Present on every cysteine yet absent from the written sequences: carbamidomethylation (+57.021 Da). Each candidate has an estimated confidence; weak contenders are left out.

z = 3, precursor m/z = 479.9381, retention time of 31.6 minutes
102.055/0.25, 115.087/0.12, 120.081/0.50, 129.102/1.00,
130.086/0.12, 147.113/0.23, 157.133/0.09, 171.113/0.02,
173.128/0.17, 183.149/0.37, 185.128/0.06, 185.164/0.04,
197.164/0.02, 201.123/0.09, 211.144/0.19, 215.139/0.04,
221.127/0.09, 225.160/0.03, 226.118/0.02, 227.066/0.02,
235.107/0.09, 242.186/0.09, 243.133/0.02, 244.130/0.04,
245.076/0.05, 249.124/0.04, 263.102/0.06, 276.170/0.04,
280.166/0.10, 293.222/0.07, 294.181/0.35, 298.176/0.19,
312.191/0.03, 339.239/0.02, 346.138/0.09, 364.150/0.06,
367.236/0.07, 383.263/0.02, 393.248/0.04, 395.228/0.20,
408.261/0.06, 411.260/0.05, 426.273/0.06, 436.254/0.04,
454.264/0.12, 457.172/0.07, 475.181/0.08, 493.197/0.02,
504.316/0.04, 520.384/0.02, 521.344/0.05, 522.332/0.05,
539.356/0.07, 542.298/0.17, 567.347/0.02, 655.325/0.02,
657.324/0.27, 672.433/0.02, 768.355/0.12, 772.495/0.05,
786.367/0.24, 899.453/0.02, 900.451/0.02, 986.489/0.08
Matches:
* LKPLSLEDFTFK 99%
Modified residues: none; Elemental formula: C69H108N14O19; Calculated mass: 1436.7915 Da; Explained intensity: 65%; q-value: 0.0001; Residues whose order the peaks leave open: L1-K2
Peak assignments: 147.113 is y1, 294.181 is y2, 395.228 is y3, 542.298 is y4, 657.324 is y5, 786.367 is y6, 899.453 is y7, 986.489 is y8, 242.186 is b2, 339.239 is b3, 539.356 is b5, 129.102 is y1-H2O, 130.086 is y1-NH3, 276.170 is y2-H2O, 768.355 is y6-H2O, 225.160 is b2-NH3, 521.344 is b5-H2O, 522.332 is b5-NH3, 280.166 is internal PLS-H2O, 298.176 is internal PLS, 346.138 is internal DFT-H2O, 364.150 is internal DFT, 411.260 is internal PLSL, 426.273 is internal KPLS, 493.197 is internal EDFT, 655.325 is internal PLSLED, 102.055 is Imm-E, 120.081 is Imm-F, 900.451 is y7 isotope

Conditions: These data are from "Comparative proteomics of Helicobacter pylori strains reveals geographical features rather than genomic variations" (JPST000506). Experimental condition: organism: Helicobacter pylori. The protease here was trypsin.